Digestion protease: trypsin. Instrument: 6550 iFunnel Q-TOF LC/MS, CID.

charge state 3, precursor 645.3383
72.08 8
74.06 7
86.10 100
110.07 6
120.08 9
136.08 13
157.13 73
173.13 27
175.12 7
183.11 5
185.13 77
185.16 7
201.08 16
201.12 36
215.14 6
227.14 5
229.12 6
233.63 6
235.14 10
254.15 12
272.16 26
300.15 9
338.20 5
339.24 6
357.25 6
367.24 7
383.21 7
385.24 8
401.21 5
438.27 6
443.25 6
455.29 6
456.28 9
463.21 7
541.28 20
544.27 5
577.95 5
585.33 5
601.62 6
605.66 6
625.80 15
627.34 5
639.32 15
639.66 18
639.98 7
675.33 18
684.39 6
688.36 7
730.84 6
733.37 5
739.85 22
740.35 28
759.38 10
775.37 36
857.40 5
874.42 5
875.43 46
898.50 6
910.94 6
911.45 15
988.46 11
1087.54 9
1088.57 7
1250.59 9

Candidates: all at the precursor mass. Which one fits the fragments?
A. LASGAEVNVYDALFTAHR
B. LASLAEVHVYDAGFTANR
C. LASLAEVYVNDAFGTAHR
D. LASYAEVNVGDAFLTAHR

Answer C: LASLAEVYVNDAFGTAHR. Compare the matched b and y ions: 5 for A, 13 for B, 21 for C and 5 for D.

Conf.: fairly confident, 90%
Identified fragments:
383.21  y3
541.28  y5
688.36  y6
759.38  y7
874.42  y8
988.46  y9
1087.54  y10
544.27  y10^2
1250.59  y11
625.80  y11^2
675.33  y12^2
739.85  y13^2
775.37  y14^2
875.43  y16^2
910.94  y17^2
185.13  b2
272.16  b3
385.24  b4
456.28  b5
585.33  b6
684.39  b7
233.63  y4-H2O^2
857.40  y8-NH3
730.84  y13-H2O^2
254.15  b3-H2O
367.24  b4-H2O
438.27  b5-H2O
157.13  a2
357.25  a4
639.32  prec-H2O^3
639.66  prec-NH3^3
173.13  internal SL-CO
183.11  internal SL-H2O
201.08  internal AE
201.12  internal SL
229.12  internal EV
72.08  immonium V
74.06  immonium T
86.10  immonium L/I
110.07  immonium H
120.08  immonium F
136.08  immonium Y
740.35  y13^2 M+1